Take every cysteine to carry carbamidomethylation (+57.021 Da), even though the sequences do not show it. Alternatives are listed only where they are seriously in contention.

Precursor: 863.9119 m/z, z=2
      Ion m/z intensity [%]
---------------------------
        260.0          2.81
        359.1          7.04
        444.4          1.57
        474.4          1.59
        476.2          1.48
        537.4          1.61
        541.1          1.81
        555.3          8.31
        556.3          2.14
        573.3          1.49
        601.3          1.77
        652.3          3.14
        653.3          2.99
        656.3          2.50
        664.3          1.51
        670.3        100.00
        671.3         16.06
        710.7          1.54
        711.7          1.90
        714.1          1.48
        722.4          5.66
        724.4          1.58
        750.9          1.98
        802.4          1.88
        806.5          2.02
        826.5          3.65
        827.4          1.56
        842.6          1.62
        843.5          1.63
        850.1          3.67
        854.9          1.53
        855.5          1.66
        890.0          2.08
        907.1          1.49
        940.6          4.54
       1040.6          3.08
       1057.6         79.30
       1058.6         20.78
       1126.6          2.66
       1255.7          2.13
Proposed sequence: RSDGAIGWVDPPGERD (90%)
Modified residues: none; Elemental formula: C73H111N23O26; Theoretical neutral mass: 1725.8071 Da; Mass error: +1.3 ppm; Bonds covered: 3 of 15; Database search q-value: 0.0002; Source protein: Ribosome hibernation promoting factor (raiA, A0A1S1P060); Protein positions: 187-202; Observed mass: 1725.809 Da
Annotation: 359.1 -> b3; 555.3 -> y5-H2O or y10-H2O 2+; 652.3 -> y6-H2O; 656.3 -> y12 2+; 670.3 -> y6; 671.3 -> y6 isotope; 826.5 -> b8-NH3; 827.4 -> b8-NH3 isotope; 1040.6 -> b10-NH3; 1057.6 -> b10; 1058.6 -> b10 isotope; 1126.6 -> a11

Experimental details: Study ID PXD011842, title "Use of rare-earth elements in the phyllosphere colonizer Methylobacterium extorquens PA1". In terms of species, the sample is from Methylorubrum extorquens PA1. The sample: strain: PA1; material: bacterial cells. Protease for the digest: trypsin. MS instrument: Orbitrap Fusion | fragmentation: HCD. Expect fragment mass errors of up to 0.5 m/z.